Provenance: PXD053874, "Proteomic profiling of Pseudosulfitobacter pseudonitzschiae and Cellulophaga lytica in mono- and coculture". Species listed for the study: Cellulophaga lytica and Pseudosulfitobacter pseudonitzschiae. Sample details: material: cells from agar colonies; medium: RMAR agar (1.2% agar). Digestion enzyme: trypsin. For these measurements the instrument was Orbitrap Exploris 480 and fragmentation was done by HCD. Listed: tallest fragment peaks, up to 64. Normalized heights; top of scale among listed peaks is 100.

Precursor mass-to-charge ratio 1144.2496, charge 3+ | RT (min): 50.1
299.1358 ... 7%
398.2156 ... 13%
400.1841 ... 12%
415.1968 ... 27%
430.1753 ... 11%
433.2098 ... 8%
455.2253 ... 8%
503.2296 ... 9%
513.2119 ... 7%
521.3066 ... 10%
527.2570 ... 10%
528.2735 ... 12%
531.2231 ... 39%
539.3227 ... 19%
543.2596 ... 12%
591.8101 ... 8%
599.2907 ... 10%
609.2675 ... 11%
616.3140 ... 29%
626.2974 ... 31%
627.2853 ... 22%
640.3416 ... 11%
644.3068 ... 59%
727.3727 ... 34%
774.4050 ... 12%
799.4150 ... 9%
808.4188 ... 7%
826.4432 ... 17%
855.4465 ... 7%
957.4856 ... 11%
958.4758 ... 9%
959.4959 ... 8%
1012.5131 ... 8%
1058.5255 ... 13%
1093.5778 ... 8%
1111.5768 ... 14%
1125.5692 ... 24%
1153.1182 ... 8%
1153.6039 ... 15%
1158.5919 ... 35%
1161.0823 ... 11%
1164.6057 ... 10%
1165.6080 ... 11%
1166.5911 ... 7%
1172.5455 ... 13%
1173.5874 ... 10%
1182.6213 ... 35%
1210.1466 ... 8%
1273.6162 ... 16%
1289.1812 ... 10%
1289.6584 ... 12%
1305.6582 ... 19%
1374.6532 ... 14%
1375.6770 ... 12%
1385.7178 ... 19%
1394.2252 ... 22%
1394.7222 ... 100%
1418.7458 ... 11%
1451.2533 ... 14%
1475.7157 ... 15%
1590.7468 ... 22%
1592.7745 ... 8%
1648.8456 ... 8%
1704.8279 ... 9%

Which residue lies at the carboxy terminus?
The residue is lysine (K).

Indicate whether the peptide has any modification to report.
No modifications to list.

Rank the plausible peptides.
TPSNMLPLGTVAPSFTLLDTTTNTMVSLENHK
Probability: 0.99

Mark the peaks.
299.1358 is internal-PSN, 398.2156 is y3, 400.1841 is b4, 430.1753 is internal-PSNM, 433.2098 is internal-PSFT, 503.2296 is a5, 513.2119 is b5-H2O, 527.2570 is y4, 531.2231 is b5, 539.3227 is internal-PLGTVA, 543.2596 is internal-PSNML, 616.3140 is a6, 626.2974 is b6-H2O, 627.2853 is b6-NH3, 640.3416 is y5, 644.3068 is b6, 727.3727 is y6, 808.4188 is y7-H2O, 826.4432 is y7, 957.4856 is y8, 959.4959 is y17 2+, 1012.5131 is b10, 1058.5255 is y9, 1093.5778 is b11-H2O, 1111.5768 is b11, 1164.6057 is b12-H2O, 1165.6080 is b12-NH3, 1182.6213 is b12, 1273.6162 is y11, 1374.6532 is y12, 1385.7178 is y26-NH3 2+, 1394.2252 is y26 2+, 1475.7157 is y13, 1590.7468 is y14

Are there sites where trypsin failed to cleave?
No site was missed.

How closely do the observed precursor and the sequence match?
The m/z calculates to 1144.2459, so the error is +3.2 ppm.